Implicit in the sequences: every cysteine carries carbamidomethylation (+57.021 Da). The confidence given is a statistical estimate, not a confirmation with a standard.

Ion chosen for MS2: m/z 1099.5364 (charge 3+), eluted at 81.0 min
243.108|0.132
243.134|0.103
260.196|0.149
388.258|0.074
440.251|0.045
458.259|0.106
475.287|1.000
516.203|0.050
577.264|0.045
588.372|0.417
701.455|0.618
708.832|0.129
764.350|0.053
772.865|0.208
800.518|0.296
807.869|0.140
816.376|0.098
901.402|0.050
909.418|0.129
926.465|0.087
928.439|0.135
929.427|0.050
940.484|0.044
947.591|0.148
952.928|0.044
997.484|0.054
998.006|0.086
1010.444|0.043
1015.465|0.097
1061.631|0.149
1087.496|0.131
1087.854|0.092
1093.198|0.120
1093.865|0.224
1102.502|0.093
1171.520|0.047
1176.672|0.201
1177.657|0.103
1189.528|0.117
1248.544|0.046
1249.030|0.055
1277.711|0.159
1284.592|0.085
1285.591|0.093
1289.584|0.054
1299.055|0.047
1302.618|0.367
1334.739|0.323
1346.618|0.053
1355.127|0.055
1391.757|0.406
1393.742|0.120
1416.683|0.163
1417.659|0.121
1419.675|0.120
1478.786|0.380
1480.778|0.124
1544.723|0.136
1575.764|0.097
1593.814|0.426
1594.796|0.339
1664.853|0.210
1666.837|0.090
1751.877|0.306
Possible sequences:
  LESKPSNGDSSSINQSADSGGTDNFVLISQLK picked at isotope +1 (0.90)
Intensity explained: 78%
Cleavages seen: 24 of 31
Taxon: Homo sapiens
Measured neutral mass: 3295.587 Da (M+1 peak)
Order not shown by the fragments: L1-E2, S3-K4, P5-D9, L31-K32
Assignments:
y2 260.196
y3 388.258
y4 475.287
y5 588.372
y6 701.455
y7 800.518
y8 947.591
y9 1061.631
y10 1176.672
y11 1277.711
y12 1334.739
y13 1391.757
y14 1478.786
y15 1593.814
y16 1664.853
y17 1751.877
y18^2 940.484
y19^2 997.484
y28^2 1419.675
b2 243.134
b4 458.259
b9 928.439
b10 1015.465
b11 1102.502
b12 1189.528
b13 1302.618
b14^2 708.832
b15 1544.723
b15^2 772.865
b16^2 816.376
b18^2 909.418
b19^2 952.928
b25^2 1248.544
b4-18 440.251
b12-18 1171.520
b13-18 1284.592
b13-17 1285.591
b15-17^2 764.350
b16-17^2 807.869
prec-18^3 1093.198
int NQ 243.108

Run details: The specimen is from Homo sapiens. The sample: strain: U2OS; treatment: untreated; time: 0 h; extract: His10-SUMO-2 conjugate purification (denaturing). Digestion of the proteins employed trypsin. Fragmentation method: HCD.